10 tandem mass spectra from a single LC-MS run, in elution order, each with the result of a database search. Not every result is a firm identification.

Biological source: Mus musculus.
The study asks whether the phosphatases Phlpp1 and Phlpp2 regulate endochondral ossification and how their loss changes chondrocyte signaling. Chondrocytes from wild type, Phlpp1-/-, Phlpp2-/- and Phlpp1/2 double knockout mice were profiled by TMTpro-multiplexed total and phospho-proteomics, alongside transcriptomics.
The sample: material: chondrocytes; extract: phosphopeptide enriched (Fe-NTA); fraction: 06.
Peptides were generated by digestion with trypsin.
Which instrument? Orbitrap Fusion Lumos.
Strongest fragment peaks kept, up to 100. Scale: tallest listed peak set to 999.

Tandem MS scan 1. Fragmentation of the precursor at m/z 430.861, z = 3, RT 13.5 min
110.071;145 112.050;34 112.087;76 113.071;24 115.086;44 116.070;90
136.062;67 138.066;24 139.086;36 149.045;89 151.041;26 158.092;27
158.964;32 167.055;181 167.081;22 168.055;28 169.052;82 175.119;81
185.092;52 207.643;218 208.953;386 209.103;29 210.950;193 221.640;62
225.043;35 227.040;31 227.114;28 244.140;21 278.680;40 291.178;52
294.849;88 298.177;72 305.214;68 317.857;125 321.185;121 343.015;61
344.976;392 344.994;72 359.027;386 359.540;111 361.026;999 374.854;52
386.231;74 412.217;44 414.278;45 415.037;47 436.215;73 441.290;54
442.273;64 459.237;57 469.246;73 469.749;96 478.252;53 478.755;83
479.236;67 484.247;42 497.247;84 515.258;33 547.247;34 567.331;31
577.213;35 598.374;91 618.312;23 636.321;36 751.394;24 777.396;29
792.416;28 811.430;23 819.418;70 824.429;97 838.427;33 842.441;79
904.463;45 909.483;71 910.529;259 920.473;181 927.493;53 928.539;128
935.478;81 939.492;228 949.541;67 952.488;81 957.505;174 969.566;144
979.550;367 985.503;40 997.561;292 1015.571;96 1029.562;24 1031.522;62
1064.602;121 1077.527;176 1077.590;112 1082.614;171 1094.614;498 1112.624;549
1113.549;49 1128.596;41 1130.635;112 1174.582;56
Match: [+304.2071]-HRS[+79.9663]SRS[+79.9663]P (45%); else [+304.2071]-HRSS[+79.9663]RS[+79.9663]P (40%)
Positional isomers that this scan does not fully resolve.
Marked peaks (top candidate): 910.529 is b5-H3PO4+, 1077.527 is b6-H3PO4+, 110.071 is H immonium, 598.374 is b2+, 116.070 is y1+, 112.087 is R-NH3 immonium, 305.214 is intact tag, 442.273 is b1+, 221.640 is b1++, 291.178 is b2-NH3++, 185.092 is y2-H3PO4+, 414.278 is a1+

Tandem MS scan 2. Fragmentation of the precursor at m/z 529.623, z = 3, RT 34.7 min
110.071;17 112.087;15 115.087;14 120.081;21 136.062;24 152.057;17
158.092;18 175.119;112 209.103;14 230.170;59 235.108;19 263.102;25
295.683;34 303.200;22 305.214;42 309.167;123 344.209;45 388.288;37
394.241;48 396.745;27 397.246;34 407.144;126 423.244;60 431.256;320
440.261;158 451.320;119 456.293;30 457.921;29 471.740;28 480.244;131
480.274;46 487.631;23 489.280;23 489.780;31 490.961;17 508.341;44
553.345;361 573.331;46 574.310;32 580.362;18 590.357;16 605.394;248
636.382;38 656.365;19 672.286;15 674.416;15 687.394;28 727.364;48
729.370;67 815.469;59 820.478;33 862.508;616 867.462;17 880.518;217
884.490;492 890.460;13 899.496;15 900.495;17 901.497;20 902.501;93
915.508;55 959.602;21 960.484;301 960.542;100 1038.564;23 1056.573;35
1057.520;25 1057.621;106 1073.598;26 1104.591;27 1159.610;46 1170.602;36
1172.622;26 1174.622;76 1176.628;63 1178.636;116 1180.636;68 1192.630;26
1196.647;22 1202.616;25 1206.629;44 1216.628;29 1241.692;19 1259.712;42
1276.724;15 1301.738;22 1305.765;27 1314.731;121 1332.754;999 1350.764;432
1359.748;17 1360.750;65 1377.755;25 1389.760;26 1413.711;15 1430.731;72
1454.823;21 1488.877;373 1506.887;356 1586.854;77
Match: [+304.2071]-ERPQS[+79.9663]PGK[+304.2071] (90%)
Calculated mass: 1585.8475 Da; Bonds covered: 6 of 7
Marked peaks: 884.490 is b5-H3PO4+, 605.394 is y3+, 451.320 is y1+, 1586.854 is p+, 815.469 is b4+, 573.331 is b2-NH3+, 344.209 is b3++, 508.341 is y2+, 305.214 is intact tag, 295.683 is b2++, 1038.564 is b7-H3PO4+, 303.200 is y3++, 590.357 is b2+, 112.087 is R-NH3 immonium, 674.416 is y4-H3PO4+

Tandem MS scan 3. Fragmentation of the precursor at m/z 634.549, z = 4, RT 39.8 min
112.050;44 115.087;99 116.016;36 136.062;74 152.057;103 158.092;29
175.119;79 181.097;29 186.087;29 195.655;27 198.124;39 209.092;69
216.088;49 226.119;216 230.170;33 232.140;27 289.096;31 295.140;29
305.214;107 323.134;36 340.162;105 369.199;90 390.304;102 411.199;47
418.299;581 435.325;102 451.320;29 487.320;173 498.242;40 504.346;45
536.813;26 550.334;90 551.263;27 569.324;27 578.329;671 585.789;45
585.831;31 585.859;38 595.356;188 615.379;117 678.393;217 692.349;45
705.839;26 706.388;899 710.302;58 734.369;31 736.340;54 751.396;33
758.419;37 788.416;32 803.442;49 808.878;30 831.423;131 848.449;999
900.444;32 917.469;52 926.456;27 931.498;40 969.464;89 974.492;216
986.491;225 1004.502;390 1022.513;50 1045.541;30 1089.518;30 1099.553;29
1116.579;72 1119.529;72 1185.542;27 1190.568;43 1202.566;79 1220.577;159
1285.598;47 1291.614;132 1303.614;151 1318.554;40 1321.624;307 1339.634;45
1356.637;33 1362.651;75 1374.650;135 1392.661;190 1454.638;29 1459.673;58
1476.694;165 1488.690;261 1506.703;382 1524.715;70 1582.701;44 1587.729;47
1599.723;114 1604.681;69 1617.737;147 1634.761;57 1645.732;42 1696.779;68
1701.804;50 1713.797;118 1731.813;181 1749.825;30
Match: [+304.2071]-LC[+57.0215]QPQNATTDSS[+79.9663]PPREHGR (90%); else [+304.2071]-LC[+57.0215]QPQNATTDS[+79.9663]SPPREHGR (5%)
Positional isomers that this scan does not fully resolve.
Calculated mass: 2534.1658 Da; Bonds covered: 14 of 18
Marked peaks (top candidate): 848.449 is y7+, 706.388 is b3+, 578.329 is b2+, 418.299 is b1+, 1004.502 is y9-H3PO4+, 1506.703 is y14-H3PO4+, 1321.624 is y12-H3PO4+, 678.393 is a3+, 226.119 is internal QP, 1392.661 is y13-H3PO4+, 1731.813 is y16-H3PO4+, 1220.577 is y11-H3PO4+, 831.423 is y7-NH3+, 305.214 is intact tag, 340.162 is internal PQN, 390.304 is a1+, 369.199 is y3+, 550.334 is a2+, 175.119 is y1+, 1116.579 is b7+, 1119.529 is y10-H3PO4+, 1604.681 is y14+, 710.302 is y12++, 1634.761 is y15-H3PO4+, 917.469 is y8-H3PO4+, 803.442 is b4+, 411.199 is internal PQNA, 931.498 is b5+, 1318.554 is y11+, 498.242 is y4+, 198.124 is internal QP-CO, 751.396 is y6+, 734.369 is y6-NH3+, 289.096 is internal C[+57.0215]Q, 1045.541 is b6+, 186.087 is internal NA, 1099.553 is b7-NH3+, 158.092 is y1-NH3+, 232.140 is y2+

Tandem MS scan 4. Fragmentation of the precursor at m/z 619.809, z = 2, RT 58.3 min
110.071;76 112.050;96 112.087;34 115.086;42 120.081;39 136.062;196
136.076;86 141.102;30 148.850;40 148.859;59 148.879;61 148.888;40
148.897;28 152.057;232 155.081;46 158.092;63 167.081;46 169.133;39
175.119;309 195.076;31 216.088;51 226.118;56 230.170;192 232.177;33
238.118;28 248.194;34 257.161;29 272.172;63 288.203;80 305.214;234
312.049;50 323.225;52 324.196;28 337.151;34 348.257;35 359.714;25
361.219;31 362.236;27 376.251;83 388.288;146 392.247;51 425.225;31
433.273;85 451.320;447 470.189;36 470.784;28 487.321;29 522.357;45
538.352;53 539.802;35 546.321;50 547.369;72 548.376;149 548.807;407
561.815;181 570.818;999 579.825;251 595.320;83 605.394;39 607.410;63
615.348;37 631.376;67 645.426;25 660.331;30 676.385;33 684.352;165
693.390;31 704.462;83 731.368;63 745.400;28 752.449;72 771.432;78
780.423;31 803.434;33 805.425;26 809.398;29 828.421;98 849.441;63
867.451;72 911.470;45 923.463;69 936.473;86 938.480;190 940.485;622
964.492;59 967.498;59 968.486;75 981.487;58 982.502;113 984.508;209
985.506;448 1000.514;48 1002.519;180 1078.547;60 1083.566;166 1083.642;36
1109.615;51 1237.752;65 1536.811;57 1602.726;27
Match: [+304.2071]-ATS[+79.9663]FSSVR (75%); else [+304.2071]-AT[+79.9663]SFSSVR (25%)
Positional isomers that this scan does not fully resolve.
Marked peaks (top candidate): 570.818 is p-H3PO4++, 175.119 is y1+, 305.214 is intact tag, 595.320 is y5+, 376.251 is b1+, 867.451 is b6-H3PO4+, 158.092 is y1-NH3+, 546.321 is b3-H3PO4+, 120.081 is F immonium, 348.257 is a1+, 112.087 is R-NH3 immonium, 361.219 is y3+, 780.423 is b5-H3PO4+, 693.390 is b4-H3PO4+, 257.161 is y2-NH3+

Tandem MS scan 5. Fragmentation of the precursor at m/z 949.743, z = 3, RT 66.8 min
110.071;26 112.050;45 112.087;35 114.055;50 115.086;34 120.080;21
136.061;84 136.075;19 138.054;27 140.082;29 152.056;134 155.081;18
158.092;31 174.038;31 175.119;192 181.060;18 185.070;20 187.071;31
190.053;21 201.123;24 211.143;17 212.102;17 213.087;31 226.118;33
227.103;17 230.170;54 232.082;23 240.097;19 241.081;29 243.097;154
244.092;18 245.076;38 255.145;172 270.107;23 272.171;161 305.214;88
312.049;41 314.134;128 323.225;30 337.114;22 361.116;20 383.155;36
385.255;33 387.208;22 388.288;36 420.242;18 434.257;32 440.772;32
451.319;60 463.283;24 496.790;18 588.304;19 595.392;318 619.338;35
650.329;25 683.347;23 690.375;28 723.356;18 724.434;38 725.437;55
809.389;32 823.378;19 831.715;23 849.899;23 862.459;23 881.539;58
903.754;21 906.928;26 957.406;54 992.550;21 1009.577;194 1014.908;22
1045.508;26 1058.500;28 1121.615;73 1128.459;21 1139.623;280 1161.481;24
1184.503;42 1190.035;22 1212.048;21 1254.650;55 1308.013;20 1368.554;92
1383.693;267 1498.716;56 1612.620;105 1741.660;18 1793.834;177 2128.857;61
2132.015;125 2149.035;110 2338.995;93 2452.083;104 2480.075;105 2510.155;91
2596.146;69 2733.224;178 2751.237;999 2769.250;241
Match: [+42.0106]-AEAC[+57.0215]EPTRPS[+79.9663]EDEDEEREPLLPR (98%)
Calculated mass: 2846.2066 Da; Bonds covered: 11 of 22
Marked peaks: 595.392 is y5+, 1009.577 is y8+, 175.119 is y1+, 255.145 is y2-NH3+, 272.171 is y2+, 243.097 is b2+, 314.134 is b3+, 957.406 is b8+, 114.055 is b1+, 724.434 is y6+, 112.087 is R-NH3 immonium, 385.255 is y3+, 440.772 is y7++, 158.092 is y1-NH3+, 992.550 is y8-NH3+, 361.116 is internal EAC[+57.0215]

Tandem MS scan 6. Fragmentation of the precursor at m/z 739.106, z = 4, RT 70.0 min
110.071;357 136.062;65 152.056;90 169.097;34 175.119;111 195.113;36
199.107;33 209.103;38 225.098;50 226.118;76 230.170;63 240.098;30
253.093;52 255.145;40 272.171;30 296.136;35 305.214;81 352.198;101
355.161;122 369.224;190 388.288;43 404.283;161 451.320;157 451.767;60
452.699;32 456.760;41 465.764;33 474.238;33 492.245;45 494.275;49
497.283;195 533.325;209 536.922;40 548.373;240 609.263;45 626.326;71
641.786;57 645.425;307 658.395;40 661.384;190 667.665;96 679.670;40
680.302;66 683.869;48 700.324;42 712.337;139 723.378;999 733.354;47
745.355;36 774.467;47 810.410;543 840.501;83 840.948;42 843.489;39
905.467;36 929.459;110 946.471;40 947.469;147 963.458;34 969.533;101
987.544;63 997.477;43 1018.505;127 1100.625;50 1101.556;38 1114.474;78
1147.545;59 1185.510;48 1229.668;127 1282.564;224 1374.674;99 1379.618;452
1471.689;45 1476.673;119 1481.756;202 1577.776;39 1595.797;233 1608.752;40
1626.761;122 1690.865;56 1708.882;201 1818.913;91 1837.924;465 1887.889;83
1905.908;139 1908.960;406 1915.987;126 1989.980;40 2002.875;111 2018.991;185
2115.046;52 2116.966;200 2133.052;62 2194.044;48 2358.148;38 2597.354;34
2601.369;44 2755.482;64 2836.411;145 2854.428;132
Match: [+304.2071]-VEQLS[+79.9663]SGLEHDNLEAHSPEQPPR (55%); else [+304.2071]-VEQLSS[+79.9663]GLEHDNLEAHSPEQPPR (40%)
Positional isomers that this scan does not fully resolve.
Marked peaks (top candidate): 723.378 is y6+, 810.410 is y7+, 1837.924 is b14-H3PO4+, 1908.960 is b15-H3PO4+, 110.071 is H immonium, 1595.797 is b12-H3PO4+, 533.325 is b2+, 1481.756 is b11-H3PO4+, 1708.882 is b13-H3PO4+, 497.283 is y4+, 369.224 is y3+, 661.384 is b3+, 404.283 is b1+, 947.469 is y8+, 1018.505 is y9+, 1229.668 is b9-H3PO4+, 355.161 is internal PEQ, 1626.761 is y14+, 175.119 is y1+, 929.459 is y8-H2O+, 352.198 is y3-NH3+, 1374.674 is y12+, 305.214 is intact tag, 226.118 is internal QP, 626.326 is y5+, 987.544 is b7-H3PO4+, 2133.052 is b17-H3PO4+, 1147.545 is y10+, 253.093 is internal HD, 225.098 is internal HS, 1100.625 is b8-H3PO4+, 683.869 is b10-H3PO4++, 774.467 is b4+, 1471.689 is y13-H2O+, 1608.752 is y14-H2O+, 255.145 is y2-NH3+, 843.489 is b5-H3PO4+, 209.103 is internal AH, 745.355 is y13++, 195.113 is internal PP, 296.136 is internal AHS, 963.458 is y17++, 474.238 is y8++, 272.171 is y2+

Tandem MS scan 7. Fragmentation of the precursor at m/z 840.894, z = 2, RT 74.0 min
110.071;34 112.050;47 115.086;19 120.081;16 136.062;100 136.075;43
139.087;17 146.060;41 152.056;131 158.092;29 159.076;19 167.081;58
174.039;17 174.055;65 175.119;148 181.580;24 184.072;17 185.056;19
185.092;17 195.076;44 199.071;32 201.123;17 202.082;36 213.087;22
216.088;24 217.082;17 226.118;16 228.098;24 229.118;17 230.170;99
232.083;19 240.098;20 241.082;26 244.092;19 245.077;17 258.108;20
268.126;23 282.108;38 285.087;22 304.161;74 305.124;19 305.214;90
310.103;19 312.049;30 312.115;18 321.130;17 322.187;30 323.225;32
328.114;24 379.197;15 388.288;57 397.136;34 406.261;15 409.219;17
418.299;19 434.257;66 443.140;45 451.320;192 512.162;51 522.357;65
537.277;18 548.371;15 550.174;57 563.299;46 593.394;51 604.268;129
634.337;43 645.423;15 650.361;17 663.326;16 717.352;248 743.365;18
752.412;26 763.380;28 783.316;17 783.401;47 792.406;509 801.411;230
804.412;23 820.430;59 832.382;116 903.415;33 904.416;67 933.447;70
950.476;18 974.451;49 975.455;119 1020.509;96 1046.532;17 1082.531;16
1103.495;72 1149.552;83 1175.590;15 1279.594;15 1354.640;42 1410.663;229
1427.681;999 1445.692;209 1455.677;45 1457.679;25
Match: [+304.2071]-EEAES[+79.9663]TLQSFR (60%); else [+304.2071]-EEAEST[+79.9663]LQSFR (25%)
Positional isomers that this scan does not fully resolve.
Marked peaks (top candidate): 175.119 is y1+, 832.382 is p-NH3++, 1020.509 is y9-H3PO4+, 305.214 is intact tag, 1149.552 is y10-H3PO4+, 933.447 is b6-H3PO4+, 434.257 is b1+, 820.430 is y7-H3PO4+, 563.299 is b2+, 634.337 is b3+, 322.187 is y2+, 158.092 is y1-NH3+, 763.380 is b4+, 537.277 is y4+, 409.219 is y3+, 650.361 is y5+, 1046.532 is b7-H3PO4+, 120.081 is F immonium, 406.261 is a1+

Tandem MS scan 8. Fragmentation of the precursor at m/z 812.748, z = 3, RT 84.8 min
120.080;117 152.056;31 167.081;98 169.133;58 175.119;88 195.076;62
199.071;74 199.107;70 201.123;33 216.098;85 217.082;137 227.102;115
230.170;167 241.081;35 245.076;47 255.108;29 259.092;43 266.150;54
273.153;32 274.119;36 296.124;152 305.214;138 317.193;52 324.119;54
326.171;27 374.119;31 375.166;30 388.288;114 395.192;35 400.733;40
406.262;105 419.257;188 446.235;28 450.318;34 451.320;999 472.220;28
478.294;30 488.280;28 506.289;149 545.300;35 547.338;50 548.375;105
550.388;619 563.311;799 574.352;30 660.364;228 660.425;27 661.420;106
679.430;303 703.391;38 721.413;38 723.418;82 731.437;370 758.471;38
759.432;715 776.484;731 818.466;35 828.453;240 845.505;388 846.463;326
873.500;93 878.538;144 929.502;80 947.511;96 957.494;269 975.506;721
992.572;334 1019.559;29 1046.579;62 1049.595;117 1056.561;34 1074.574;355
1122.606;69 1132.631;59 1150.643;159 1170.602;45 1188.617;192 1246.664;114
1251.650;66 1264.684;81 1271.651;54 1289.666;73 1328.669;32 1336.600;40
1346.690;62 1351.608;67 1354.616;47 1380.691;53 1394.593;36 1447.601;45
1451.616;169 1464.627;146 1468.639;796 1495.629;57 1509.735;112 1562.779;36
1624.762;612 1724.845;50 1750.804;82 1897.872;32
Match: [+304.2071]-NSGPVSEVNTGFS[+79.9663]PEVK[+304.2071] (99%)
Calculated mass: 2435.2231 Da; Bonds covered: 15 of 16
Marked peaks: 451.320 is y1+, 563.311 is b3+, 776.484 is y4+, 975.506 is b7+, 759.432 is b5+, 550.388 is y2+, 845.505 is y5-H3PO4+, 731.437 is a5+, 1074.574 is b8+, 992.572 is y6-H3PO4+, 846.463 is b6+, 679.430 is y3+, 957.494 is b7-H2O+, 828.453 is b6-H2O+, 660.364 is b4+, 1188.617 is b9+, 419.257 is b1+, 1150.643 is y8-H3PO4+, 506.289 is b2+, 305.214 is intact tag, 217.082 is internal SE, 120.080 is F immonium, 1049.595 is y7-H3PO4+, 227.102 is internal PE, 661.420 is y3-H2O+, 947.511 is a7+, 216.098 is internal NT, 1264.684 is y9-H3PO4+, 199.071 is internal SE-H2O, 1289.666 is b10+, 199.107 is internal PE-CO, 1346.690 is b11+, 1046.579 is a8+, 1271.651 is b10-H2O+, 1170.602 is b9-H2O+, 758.471 is y4-H2O+, 1562.779 is b13-H3PO4+, 545.300 is b3-H2O+, 818.466 is a6+, 1056.561 is b8-H2O+, 1328.669 is b11-H2O+, 478.294 is a2+, 488.280 is b2-H2O+, 326.171 is internal PEV

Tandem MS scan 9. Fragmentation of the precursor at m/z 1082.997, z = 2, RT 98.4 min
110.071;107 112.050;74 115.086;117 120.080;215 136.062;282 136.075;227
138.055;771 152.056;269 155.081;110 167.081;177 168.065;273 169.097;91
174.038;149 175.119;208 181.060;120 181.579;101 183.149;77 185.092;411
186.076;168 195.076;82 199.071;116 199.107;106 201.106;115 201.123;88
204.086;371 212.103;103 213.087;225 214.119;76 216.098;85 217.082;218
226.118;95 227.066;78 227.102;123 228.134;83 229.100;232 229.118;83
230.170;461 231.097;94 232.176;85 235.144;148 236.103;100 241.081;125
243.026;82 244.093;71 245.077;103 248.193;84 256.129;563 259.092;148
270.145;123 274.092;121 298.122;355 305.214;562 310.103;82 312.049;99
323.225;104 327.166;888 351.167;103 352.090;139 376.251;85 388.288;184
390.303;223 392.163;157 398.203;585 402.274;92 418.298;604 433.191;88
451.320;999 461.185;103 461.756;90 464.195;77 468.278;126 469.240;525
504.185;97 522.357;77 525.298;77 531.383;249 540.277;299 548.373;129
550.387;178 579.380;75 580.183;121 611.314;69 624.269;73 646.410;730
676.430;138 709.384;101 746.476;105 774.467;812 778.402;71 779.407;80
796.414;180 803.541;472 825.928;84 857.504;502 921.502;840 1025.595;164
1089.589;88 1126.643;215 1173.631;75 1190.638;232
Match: [+304.2071]-ILDQM[+15.9949]PATPSS[+79.9663]PMYVD (80%); else [+304.2071]-ILDQM[+15.9949]PATPS[+79.9663]SPMYVD (15%)
Positional isomers that this scan does not fully resolve.
Marked peaks (top candidate): 921.502 is b5+, 774.467 is b4+, 646.410 is b3+, 418.298 is b1+, 305.214 is intact tag, 857.504 is b5-CH4SO+, 531.383 is b2+, 1190.638 is b8+, 136.075 is Y immonium, 390.303 is a1+, 1126.643 is b8-CH4SO+, 1025.595 is b7-CH4SO+, 746.476 is a4+, 1089.589 is b7+, 624.269 is y5+

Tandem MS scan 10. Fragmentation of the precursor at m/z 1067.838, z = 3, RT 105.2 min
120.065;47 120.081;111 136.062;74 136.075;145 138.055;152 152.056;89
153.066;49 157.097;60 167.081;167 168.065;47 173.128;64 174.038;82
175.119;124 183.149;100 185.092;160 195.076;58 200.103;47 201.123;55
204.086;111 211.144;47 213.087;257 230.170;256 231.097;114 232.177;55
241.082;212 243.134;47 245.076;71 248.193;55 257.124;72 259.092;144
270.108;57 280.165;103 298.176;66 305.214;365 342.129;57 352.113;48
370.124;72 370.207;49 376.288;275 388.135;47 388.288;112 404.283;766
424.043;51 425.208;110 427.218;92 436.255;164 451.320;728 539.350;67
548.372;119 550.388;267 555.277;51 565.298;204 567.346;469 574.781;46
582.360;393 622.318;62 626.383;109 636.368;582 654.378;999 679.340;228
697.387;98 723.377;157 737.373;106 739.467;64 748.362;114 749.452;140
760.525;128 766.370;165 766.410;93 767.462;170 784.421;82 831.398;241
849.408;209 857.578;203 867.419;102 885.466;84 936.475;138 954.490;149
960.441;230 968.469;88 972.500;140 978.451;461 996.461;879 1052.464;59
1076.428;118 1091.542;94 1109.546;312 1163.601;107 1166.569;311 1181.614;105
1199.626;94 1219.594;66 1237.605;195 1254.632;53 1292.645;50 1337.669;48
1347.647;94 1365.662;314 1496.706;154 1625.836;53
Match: [+304.2071]-MEGGSTEIGAQMPS[+79.9663]LEGGLSTSDMK[+304.2071] (70%); else [+304.2071]-MEGGSTEIGAQMPSLEGGLS[+79.9663]TSDMK[+304.2071] (30%)
Positional isomers that this scan does not fully resolve.
Marked peaks (top candidate): 996.461 is b7+, 451.320 is y1+, 978.451 is b7-H2O+, 582.360 is y2+, 305.214 is intact tag, 1365.662 is b11+, 1109.546 is b8+, 1166.569 is b9+, 679.340 is b4+, 849.408 is b6-H2O+, 565.298 is b2+, 1237.605 is b10+, 766.370 is b5+, 436.255 is b1+, 1496.706 is b12+, 954.490 is y6-H2O+, 972.500 is y6+, 748.362 is b5-H2O+, 1181.614 is y9-H2O+, 867.419 is b6+, 697.387 is y3+, 1347.647 is b11-H2O+, 1091.542 is b8-H2O+, 1199.626 is y9+, 766.410 is y4-H2O+, 968.469 is a7+, 885.466 is y5+, 784.421 is y4+, 257.124 is internal GAQ, 1219.594 is b10-H2O+, 622.318 is b3+, 370.207 is internal IGAQ, 1337.669 is a11+